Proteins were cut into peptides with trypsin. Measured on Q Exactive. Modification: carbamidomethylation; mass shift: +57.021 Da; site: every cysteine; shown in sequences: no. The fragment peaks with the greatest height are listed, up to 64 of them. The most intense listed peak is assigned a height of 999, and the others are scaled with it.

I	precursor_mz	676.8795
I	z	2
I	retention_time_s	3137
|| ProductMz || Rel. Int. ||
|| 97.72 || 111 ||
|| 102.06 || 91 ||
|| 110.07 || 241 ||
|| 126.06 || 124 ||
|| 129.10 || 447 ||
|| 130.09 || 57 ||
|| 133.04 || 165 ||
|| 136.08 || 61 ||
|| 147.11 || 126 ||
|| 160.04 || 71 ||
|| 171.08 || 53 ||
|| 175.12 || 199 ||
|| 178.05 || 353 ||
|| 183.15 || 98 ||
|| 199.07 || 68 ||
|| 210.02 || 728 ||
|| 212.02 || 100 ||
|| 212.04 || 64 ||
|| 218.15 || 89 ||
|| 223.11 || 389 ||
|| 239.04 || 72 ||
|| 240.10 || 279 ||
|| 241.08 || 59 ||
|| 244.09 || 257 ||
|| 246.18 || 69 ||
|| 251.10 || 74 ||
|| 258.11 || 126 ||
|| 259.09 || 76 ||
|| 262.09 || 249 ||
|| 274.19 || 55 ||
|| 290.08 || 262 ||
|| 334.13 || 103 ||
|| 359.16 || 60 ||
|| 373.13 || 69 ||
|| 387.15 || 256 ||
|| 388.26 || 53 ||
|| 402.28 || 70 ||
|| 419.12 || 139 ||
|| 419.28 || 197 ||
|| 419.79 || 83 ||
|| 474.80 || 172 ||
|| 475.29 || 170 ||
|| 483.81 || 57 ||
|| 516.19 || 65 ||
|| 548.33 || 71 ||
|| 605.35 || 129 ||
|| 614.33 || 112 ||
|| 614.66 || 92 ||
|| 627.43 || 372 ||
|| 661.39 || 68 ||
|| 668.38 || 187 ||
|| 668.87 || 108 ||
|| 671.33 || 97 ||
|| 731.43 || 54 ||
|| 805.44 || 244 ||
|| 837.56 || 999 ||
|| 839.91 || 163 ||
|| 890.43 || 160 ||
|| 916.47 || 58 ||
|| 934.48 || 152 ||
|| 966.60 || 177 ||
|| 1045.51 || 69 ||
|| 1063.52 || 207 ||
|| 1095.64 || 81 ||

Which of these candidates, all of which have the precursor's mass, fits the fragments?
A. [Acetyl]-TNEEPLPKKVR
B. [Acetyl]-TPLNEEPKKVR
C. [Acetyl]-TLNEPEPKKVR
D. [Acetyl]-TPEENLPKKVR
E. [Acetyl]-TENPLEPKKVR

Answer: A
Matched fragment ions of the b and y series: 14 for A, 5 for B, 5 for C, 5 for D and 8 for E.

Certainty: 99%
Annotation:
y7: 837.56
y5: 627.43
b2-H2O: 240.10
b3: 387.15
y1: 175.12
y7^2+: 419.28
precursor-NH3^2+: 668.38
y8: 966.60
y8-H2O^2+: 474.80
y8-NH3^2+: 475.29
y10^2+: 605.35
b2: 258.11
immonium E: 102.06
y9: 1095.64
y9^2+: 548.33
y3: 402.28
NEE internal: 373.13
b4: 516.19
a3: 359.16
b2-NH3: 241.08
y8^2+: 483.81
y2: 274.19